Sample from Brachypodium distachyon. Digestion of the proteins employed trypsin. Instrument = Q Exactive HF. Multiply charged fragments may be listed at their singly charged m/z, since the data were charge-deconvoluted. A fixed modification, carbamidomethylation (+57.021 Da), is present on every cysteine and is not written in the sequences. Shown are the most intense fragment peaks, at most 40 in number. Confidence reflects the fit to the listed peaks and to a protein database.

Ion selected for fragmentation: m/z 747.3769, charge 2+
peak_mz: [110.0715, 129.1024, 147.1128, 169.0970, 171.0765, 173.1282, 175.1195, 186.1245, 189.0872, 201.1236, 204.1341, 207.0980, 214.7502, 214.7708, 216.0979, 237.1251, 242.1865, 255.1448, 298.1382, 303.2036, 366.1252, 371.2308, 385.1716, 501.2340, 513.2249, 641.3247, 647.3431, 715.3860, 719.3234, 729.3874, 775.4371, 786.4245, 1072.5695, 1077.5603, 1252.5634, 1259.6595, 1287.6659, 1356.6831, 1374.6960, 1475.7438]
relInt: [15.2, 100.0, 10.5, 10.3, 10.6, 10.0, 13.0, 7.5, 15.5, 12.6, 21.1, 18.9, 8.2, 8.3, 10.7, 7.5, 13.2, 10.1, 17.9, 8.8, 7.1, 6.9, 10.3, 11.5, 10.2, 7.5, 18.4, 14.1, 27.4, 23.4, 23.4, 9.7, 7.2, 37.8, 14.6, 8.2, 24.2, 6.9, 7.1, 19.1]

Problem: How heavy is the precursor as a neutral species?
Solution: It comes to 1492.739 Da, via (m/z − 1.00728) × 2.

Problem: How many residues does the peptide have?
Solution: 14 residues long.

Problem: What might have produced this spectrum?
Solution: KLEEFKPAESGAST
Conf.: near certain

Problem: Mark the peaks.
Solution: y2-H2O = 189.0872, y2 = 207.0980, SGA internal = 216.0979, b2 = 242.1865, PAE internal = 298.1382, b3 = 371.2308, PAES internal = 385.1716, b5 = 647.3431, y8 = 719.3234, b6 = 775.4371, b9 = 1072.5695, y12 = 1252.5634, a12 = 1259.6595, b12 = 1287.6659, b13-H2O = 1356.6831, b13 = 1374.6960

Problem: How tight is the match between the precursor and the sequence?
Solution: Theory gives m/z 747.3777; the error is then -1.1 ppm.

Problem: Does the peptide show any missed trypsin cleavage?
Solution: The sequence shows 1: after K1.

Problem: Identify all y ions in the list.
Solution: y2, y8 and y12.